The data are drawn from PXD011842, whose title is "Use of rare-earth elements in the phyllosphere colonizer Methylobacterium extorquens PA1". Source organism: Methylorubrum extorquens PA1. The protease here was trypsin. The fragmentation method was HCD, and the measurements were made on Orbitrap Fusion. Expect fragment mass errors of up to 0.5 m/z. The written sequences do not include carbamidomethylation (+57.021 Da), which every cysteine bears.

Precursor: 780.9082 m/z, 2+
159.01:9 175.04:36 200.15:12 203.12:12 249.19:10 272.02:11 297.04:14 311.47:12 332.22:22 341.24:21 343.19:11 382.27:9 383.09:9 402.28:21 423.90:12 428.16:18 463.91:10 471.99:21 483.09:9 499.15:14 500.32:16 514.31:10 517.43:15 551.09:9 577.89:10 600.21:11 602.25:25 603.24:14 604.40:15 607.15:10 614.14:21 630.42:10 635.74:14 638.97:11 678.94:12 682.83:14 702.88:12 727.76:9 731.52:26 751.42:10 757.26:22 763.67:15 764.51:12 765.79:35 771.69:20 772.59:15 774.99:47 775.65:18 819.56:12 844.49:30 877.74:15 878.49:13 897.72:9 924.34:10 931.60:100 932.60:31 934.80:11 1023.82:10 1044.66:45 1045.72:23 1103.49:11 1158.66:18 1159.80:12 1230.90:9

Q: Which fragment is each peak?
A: 402.28 (y3) | 731.52 (y6) | 844.49 (y7) | 931.60 (y8) | 1044.66 (y9) | 1158.66 (y10) | 203.12 (b2) | 332.22 (b3) | 630.42 (b6) | 499.15 (b5-H2O) | 500.32 (b5-NH3) | 175.04 (a2 or y1) | 602.25 (a6 or y5) | 932.60 (y8+i) | 1045.72 (y9+i) | 1159.80 (y10+i)

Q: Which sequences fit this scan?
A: MAEANISIESIVQR, probability 99%

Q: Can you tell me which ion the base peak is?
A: The peak at m/z 931.60 comes from y8, that is, the last 8 residues (SIESIVQR), charge 1+.

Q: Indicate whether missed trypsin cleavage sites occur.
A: No site was missed.